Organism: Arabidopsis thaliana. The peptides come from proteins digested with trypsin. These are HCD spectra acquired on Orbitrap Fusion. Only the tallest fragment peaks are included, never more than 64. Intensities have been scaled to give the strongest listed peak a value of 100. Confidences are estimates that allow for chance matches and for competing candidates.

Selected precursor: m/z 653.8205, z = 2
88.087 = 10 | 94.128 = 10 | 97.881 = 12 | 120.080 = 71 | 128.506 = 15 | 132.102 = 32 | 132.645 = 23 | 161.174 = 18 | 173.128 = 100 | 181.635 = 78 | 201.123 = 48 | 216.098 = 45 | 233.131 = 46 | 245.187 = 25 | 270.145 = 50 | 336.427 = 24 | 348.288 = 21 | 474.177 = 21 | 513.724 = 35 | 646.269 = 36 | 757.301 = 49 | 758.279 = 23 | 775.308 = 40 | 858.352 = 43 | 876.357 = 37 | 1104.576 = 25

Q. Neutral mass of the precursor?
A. Result 1305.626 Da; calc: (m/z − 1.00728) × 2.

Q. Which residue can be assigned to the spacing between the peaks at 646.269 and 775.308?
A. The gap comes to 129.039. The residue that fits is glutamate (E), residue mass 129.043.

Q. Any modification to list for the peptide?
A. No, nothing to report.

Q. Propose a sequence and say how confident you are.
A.
1. TNEEATETVSIL [0.99]

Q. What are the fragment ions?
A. 132.10 is y1 | 245.19 is y2 | 216.10 is b2 | 474.18 is b4 | 646.27 is b6 | 775.31 is b7 | 876.36 is b8 | 757.30 is b7-H2O | 758.28 is b7-NH3 | 858.35 is b8-H2O

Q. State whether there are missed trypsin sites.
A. Zero missed sites.